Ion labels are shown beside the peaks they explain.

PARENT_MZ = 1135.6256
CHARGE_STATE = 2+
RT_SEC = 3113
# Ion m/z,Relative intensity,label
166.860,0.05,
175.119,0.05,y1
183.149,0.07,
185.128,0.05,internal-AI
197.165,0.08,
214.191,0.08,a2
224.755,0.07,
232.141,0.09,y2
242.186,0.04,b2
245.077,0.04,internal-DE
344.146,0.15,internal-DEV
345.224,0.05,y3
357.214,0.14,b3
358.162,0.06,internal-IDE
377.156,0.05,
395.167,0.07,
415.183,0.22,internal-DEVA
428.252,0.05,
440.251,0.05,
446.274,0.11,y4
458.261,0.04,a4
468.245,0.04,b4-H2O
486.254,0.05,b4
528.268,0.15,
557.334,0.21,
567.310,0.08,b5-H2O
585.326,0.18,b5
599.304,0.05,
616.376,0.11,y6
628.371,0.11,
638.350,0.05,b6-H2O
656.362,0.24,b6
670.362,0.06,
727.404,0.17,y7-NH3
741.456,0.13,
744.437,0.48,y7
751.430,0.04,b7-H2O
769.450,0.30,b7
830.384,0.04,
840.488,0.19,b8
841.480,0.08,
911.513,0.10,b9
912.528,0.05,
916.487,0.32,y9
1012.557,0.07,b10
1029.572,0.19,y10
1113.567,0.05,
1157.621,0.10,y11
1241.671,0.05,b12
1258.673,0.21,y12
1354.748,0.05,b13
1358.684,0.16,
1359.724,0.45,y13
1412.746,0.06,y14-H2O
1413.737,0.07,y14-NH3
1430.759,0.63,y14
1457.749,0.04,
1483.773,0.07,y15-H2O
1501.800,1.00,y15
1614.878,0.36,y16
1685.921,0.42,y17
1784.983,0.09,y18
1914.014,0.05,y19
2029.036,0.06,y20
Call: KIDEVAIAATTQIGDQGLTLGR (confident, 99%)
Formula: C97H168N28O34 | Precursor mass error: +3.9 ppm | Matched intensity: 82% | Bond coverage: 18 of 21 | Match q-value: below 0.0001 | Measured neutral mass: 2269.237 Da

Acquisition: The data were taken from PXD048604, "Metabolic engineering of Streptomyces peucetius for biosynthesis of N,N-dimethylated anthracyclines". Sample source (organism): Streptomyces peucetius subsp. caesius. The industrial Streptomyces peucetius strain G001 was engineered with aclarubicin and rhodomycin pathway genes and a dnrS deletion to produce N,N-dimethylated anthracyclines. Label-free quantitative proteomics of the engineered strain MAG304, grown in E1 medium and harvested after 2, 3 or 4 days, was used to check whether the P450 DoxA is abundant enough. The digesting enzyme was trypsin. Fragment spectra were generated by HCD and measured on Q Exactive HF.